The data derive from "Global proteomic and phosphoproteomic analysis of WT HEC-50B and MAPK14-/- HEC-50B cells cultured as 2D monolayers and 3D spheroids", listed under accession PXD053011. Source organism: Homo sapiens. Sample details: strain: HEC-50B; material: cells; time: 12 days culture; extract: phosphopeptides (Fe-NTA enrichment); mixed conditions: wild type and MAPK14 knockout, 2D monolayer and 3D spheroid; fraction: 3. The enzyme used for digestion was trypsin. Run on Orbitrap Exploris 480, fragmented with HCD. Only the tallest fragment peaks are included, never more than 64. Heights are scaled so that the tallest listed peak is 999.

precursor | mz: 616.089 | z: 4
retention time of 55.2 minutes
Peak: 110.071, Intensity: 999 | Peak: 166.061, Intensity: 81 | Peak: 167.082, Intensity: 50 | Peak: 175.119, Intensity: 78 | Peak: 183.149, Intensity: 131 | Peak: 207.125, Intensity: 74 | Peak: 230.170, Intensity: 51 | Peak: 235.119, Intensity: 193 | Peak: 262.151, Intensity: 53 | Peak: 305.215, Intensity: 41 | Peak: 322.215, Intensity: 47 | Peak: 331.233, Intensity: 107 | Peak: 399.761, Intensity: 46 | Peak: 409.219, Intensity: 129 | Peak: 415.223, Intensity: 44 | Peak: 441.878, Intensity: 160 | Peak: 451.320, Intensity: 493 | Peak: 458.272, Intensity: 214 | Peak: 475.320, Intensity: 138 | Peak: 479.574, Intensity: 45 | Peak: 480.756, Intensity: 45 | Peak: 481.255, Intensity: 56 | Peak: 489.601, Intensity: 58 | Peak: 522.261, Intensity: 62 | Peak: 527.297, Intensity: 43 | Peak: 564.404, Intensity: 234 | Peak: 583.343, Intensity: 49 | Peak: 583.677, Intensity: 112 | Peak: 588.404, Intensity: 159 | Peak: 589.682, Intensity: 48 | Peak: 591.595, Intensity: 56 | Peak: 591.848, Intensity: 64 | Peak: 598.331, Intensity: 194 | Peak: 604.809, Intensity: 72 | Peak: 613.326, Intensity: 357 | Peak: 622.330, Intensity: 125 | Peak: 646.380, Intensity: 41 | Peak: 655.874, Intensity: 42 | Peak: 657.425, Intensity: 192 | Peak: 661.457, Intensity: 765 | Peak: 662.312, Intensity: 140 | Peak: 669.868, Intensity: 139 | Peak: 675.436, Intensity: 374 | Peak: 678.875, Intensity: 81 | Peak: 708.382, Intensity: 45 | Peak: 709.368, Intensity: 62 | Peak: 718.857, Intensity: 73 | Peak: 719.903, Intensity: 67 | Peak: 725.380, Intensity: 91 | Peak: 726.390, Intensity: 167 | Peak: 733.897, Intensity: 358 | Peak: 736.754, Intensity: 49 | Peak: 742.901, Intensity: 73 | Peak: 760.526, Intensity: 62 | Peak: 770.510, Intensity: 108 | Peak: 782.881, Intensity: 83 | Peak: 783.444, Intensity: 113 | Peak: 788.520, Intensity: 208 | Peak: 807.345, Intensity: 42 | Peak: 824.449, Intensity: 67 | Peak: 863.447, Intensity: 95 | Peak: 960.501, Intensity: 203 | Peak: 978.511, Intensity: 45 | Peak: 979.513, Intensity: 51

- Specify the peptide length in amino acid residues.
  Length: 15 residues.

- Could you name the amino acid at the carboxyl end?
  Lysine, i.e. K.

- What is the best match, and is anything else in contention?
  [TMTpro]-RIS[Phospho]GC[Carbamidomethyl]LHDIQVHPIK[TMTpro] (almost certain, 99%)

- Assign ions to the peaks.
  110.07 immonium H; 207.13 int. HP-CO; 235.12 int. HP; 305.22 intact tag; 322.22 b3-H3PO4^2; 331.23 y3^2; 399.76 y4^2; 441.88 b8^3; 451.32 y1; 479.57 b9^3; 522.26 b10^3; 564.40 y2; 591.60 prec-H3PO4^4; 591.85 prec-H3PO4^4 M+1; 613.33 b8-H3PO4^2; 661.46 y3; 662.31 b8^2; 669.87 b9-H3PO4^2; 718.86 b9^2; 733.90 b10-H3PO4^2; 782.88 b10^2